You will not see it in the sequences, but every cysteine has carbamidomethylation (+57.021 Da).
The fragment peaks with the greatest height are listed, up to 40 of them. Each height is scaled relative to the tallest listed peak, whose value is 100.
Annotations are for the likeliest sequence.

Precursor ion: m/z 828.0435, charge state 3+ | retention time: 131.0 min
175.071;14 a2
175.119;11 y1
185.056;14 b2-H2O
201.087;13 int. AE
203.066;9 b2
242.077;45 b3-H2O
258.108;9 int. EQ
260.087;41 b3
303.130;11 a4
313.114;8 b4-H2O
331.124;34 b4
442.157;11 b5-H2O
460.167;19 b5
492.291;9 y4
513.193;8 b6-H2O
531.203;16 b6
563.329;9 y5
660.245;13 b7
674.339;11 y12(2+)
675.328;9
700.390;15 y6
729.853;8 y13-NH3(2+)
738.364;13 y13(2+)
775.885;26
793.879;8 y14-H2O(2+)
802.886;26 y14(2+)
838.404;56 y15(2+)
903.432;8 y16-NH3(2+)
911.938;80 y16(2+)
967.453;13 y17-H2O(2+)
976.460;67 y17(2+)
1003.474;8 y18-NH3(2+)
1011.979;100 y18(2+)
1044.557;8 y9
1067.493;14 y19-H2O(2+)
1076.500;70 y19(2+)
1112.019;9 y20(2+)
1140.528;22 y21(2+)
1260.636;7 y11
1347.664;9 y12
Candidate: DSGAEAEFAEQSSESKEHAGLFR (confidence 99%)
Modifications: none
Monoisotopic mass: 2481.1044 Da
Precursor error: +1.7 ppm
Intensity explained: 96%
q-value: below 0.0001
Measured neutral mass: 2481.109 Da

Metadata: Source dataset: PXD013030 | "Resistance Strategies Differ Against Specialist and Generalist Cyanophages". The study examines how naturally resistant marine Synechococcus cyanobacteria resist infection by specialist and generalist cyanophages, and whether resistance acts outside the cell (blocking entry) or inside it (arrest during infection). Proteomics was run on cyanobacterial cultures infected with cyanophages, plus an uninfected culture. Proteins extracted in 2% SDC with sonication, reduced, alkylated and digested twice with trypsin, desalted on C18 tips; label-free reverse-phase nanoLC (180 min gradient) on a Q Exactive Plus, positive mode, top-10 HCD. Experimental condition: organism: Synechococcus; treatment: uninfected. The enzyme used for digestion was trypsin. Fragmentation was done with HCD.